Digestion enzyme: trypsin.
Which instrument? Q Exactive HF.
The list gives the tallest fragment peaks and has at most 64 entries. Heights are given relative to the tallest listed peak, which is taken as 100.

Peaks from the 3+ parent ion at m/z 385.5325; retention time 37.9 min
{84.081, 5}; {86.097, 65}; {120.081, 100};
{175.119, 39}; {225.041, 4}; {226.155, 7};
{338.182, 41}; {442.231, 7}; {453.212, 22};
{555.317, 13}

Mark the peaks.
175.119: y1, 338.182: y2, 453.212: y3, 226.155: b2, 442.231: b4, 555.317: b5, 84.081: imm(K-NH3), 86.097: imm(L/I), 120.081: imm(F)

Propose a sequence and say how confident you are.
KPESIFDYR, firm, 99%

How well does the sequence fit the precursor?
The error is -1.0 ppm, given a calculated m/z of 385.5329.

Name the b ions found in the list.
b2, b4 and b5.

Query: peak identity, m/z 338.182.
For m/z 338.182, the assignment is y2: the last 2 residues (YR), charge 1+.

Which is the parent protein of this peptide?
Thymidylate synthase (thyA, A0A4Y3QKD4, Microbacterium testaceum), residues 240 to 248.